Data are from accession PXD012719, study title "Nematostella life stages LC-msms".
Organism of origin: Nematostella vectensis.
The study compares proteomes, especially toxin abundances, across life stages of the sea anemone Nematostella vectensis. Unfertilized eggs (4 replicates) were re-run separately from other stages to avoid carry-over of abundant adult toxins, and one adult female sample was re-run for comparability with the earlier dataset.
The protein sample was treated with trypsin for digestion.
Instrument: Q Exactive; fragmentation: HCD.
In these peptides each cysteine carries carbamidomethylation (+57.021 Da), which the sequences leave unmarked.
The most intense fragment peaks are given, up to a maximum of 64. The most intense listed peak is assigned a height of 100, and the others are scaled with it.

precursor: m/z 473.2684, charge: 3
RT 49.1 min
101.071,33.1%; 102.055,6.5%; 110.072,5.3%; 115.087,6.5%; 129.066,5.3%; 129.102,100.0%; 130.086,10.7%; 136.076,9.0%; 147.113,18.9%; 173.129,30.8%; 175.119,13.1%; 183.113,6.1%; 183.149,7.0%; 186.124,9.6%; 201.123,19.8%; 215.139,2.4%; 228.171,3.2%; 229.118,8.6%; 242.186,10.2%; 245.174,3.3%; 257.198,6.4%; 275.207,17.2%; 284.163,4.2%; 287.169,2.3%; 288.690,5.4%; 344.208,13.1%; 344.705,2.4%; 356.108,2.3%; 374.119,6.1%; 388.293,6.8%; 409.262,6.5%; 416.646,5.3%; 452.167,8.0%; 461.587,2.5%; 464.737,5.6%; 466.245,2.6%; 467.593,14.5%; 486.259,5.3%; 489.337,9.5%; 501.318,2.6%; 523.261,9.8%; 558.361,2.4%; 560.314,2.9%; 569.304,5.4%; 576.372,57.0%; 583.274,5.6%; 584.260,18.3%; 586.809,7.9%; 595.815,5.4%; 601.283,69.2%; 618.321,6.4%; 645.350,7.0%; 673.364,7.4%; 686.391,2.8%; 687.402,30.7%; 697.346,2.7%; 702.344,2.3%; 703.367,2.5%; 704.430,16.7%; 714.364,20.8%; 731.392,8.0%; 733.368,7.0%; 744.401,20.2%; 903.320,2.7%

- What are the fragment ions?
  147.113	y1 +K
275.207	y2 +K
388.293	y3 +L
489.337	y4 +T
245.174	y4++
576.372	y5 +S
288.690	y5++
704.430	y6 +Q
409.262	y7++ +I
595.815	y10++ +EED
645.350	y11++ +V
228.171	b2 +KV
486.259	b4 +EE
601.283	b5 +D
714.364	b6 +I
129.102	y1-H2O
130.086	y1-NH3
257.198	y2-H2O
558.361	y5-H2O
687.402	y6-NH3
344.208	y6-NH3++
586.809	y10-H2O++
583.274	b5-H2O
584.260	b5-NH3
697.346	b6-NH3
467.593	p-NH3+++
201.123	internal VE-CO
215.139	internal TL
229.118	internal VE
242.186	internal LK
356.108	internal EED-H2O
374.119	internal EED
101.071	Q immonium
102.055	E immonium

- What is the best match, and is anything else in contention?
  KVEEDIQSTLKK
P(correct): 99%

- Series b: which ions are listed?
  b2, b4, b5 and b6.

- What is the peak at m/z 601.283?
  The peak at m/z 601.283 is the ion b5, which here means the first 5 residues (KVEED), charge 1+.